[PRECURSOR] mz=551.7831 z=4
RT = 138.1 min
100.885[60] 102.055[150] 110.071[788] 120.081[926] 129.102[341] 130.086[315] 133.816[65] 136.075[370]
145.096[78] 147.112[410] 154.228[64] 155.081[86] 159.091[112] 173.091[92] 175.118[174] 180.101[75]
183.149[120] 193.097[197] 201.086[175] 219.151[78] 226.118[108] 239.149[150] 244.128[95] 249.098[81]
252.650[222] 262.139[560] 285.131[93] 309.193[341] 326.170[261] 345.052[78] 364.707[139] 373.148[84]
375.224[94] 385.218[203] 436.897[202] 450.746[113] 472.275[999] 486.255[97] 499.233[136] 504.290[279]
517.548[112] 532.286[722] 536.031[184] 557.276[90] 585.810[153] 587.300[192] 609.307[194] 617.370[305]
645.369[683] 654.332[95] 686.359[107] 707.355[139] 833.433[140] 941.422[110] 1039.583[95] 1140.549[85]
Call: VREFLM[+15.9949]AEIEHFVDPLDK
Assignment confidence: confident, 99%
Theoretical neutral mass: 2203.0983 Da; Precursor mass error: +2.2 ppm; Intensity explained: 63%; Bonds covered: 9 of 17; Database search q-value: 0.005; Protein: glycine--tRNA ligase (DASC09_035270, A0AAV5QNU7); Location: 349-366; Measured neutral mass: 2203.103 Da; Residues whose order the peaks leave open: V1-E3, M6-H11, F12-V13
Annotation: {"y1": 147.11, "y2": 262.14, "y3": 375.22, "y4": 472.28, "y5": 587.30, "y7": 833.43, "b3": 385.22, "b4": 532.29, "b5": 645.37, "y1-H2O": 129.10, "y1-NH3": 130.09, "y2-H2O": 244.13, "b2-NH3": 239.15, "b2-NH3++": 120.08, "a4": 504.29, "a5": 617.37, "int(AE-CO)": 173.09, "int(AE)": 201.09, "int(DPL)": 326.17, "imm. E": 102.06, "imm. H": 110.07}

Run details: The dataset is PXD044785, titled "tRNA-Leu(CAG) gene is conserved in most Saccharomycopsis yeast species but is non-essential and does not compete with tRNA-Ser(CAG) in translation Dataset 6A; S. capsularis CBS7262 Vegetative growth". This one is from Saccharomycopsis capsularis. The sample: strain: CBS7262; material: cells; time: vegetative growth, 3 days; medium: YPD agar. Peptides were produced with trypsin as the protease. Tandem mass spectra were obtained on Q Exactive by means of HCD fragmentation.